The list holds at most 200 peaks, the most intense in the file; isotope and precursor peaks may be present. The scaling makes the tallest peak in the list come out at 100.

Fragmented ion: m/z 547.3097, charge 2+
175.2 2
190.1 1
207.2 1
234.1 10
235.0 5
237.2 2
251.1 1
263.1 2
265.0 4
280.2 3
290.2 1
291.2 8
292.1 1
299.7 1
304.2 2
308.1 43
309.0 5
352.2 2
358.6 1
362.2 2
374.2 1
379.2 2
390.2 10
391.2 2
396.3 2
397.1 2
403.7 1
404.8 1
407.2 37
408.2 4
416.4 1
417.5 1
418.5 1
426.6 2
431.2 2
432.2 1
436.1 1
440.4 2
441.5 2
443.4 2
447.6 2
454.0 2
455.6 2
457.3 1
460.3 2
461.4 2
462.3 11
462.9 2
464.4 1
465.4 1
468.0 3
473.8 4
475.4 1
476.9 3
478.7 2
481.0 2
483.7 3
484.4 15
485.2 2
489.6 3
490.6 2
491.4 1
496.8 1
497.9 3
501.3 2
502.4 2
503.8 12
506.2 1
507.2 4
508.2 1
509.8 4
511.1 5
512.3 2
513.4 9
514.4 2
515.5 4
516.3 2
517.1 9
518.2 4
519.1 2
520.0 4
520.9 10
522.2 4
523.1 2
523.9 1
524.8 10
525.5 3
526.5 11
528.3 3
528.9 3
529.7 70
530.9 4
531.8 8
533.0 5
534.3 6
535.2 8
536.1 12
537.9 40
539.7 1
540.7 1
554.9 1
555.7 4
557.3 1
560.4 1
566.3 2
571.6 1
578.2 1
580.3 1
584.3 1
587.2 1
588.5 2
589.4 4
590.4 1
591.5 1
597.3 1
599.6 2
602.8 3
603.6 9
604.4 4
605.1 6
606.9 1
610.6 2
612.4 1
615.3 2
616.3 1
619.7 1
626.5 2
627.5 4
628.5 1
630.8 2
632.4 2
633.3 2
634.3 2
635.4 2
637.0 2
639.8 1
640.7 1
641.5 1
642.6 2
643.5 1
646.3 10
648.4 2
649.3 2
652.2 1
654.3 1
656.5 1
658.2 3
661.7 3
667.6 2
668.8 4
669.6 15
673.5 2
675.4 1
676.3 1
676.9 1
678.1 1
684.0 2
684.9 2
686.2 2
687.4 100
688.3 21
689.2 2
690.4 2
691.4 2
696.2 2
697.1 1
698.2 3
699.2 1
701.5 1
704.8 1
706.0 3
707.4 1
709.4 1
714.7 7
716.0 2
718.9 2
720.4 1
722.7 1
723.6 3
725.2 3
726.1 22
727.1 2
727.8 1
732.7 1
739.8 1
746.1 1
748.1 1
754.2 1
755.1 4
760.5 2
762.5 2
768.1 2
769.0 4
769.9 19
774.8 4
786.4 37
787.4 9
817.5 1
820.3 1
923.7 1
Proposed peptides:
- [Carbamidomethyl]-LHVPTSQVR (65%)
- LH[Carbamidomethyl]VPTSQVR (15%)
- other (20%)
These differ only in where the modification sits.
Neutral mass: 1092.605 Da
Matched peaks for the first candidate:
687.4 y6
308.1 b2
537.9 prec-18^2
786.4 y7
407.2 b3
688.3 y6 M+1
462.3 y8^2
390.2 b3-17
787.4 y7 M+1
408.2 b3 M+1
280.2 a2
379.2 a3
391.2 b3-17 M+1

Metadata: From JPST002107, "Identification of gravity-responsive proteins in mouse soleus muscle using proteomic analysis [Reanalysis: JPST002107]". Organism of origin: Mus musculus. Sample details: strain: C57BL/6J; material: soleus muscle; treatment: hindlimb unloading. The proteins were cleaved with trypsin. Mass spectrometer: LTQ Orbitrap Elite. Fragment m/z values are accurate only to about 0.5.